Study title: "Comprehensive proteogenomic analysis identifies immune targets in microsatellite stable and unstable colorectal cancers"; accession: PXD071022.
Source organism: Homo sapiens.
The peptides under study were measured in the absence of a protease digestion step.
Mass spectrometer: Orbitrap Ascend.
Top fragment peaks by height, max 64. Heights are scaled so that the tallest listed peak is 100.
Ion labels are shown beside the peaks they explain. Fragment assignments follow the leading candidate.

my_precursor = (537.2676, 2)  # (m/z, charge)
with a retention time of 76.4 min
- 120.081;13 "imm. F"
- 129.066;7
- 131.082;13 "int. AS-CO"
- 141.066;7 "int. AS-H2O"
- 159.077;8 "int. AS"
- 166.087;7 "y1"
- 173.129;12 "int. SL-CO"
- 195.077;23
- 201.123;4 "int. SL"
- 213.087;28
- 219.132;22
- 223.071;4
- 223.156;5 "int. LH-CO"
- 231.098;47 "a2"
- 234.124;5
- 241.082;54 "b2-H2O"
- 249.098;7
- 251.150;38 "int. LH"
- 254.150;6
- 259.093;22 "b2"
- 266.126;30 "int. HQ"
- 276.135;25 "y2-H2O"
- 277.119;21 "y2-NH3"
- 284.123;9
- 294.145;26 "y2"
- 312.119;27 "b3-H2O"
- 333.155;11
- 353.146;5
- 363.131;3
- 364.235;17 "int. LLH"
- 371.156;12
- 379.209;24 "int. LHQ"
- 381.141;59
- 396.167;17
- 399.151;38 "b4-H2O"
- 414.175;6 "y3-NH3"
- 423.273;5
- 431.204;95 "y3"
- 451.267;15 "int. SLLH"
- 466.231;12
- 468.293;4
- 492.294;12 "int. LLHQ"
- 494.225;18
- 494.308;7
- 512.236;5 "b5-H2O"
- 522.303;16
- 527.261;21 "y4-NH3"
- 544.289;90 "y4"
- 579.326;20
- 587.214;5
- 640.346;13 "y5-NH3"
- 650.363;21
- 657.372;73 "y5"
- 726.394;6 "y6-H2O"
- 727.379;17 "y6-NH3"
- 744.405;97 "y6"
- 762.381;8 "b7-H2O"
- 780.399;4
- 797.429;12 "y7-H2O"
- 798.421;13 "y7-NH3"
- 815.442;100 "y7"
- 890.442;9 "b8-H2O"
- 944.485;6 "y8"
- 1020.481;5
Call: EEASLLHQF
Est. probability: 99%
Also possible: -
Chemical formula: C48H72N12O16
Calculated monoisotopic mass: 1072.5189 Da
Explained intensity: 76%
Precursor neutral mass: 1072.521 Da
Order not shown by the fragments: none